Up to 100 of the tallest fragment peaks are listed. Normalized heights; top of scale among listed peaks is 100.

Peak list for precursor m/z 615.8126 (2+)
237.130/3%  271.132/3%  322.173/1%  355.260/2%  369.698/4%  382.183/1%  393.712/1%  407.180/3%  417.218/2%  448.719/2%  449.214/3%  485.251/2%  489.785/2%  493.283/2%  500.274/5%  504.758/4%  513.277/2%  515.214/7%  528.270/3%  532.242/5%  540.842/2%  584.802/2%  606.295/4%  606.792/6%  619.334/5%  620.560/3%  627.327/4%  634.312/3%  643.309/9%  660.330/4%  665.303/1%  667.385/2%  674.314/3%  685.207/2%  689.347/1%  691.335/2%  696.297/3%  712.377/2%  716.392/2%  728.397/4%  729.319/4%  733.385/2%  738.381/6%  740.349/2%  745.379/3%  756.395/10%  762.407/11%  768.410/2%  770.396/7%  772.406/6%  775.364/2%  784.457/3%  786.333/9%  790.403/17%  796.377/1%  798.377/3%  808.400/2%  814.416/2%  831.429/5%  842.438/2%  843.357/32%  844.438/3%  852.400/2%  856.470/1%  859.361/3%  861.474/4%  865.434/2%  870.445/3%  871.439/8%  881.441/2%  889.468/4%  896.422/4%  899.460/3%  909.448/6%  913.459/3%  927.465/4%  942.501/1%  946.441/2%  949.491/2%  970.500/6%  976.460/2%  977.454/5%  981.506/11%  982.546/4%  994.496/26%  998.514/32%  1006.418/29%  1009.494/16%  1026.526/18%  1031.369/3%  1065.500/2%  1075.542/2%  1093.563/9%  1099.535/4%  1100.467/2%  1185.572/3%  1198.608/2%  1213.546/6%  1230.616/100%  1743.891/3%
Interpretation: HVYDKINGVW
How sure: almost certain
Other possibilities: none close
Modifications: none
Intensity explained: 44%
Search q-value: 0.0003
From protein: BBSome complex member BBS5 (BBS5, Q8N3I7)
Location: 159-168
Order not shown by the fragments: none
Peaks accounted for: 716.392 y6; 831.429 y7; 994.496 y8; 1093.563 y9; 237.130 b2; 515.214 b4; 643.309 b5; 322.173 b5++; 756.395 b6; 870.445 b7; 927.465 b8; 1026.526 b9; 814.416 y7-NH3; 976.460 y8-H2O; 977.454 y8-NH3; 1075.542 y9-H2O; 382.183 b3-H2O; 738.381 b6-H2O; 369.698 b6-H2O++; 852.400 b7-H2O; 909.448 b8-H2O; 1009.494 b9-NH3; 504.758 b9-H2O++; 728.397 a6; 842.438 a7; 899.460 a8; 606.792 precursor-H2O++; 1230.616 precursor

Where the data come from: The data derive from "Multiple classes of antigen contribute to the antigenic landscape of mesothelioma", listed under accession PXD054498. This one is from Homo sapiens. Sample details: material: pleural effusion cells; clinical group: epithelioid malignant pleural mesothelioma; extract: HLA class I peptides (W6/32 immunoprecipitation). The workflow contained no protease digestion step. For these measurements the instrument was Bruker Daltonics timsTOF series.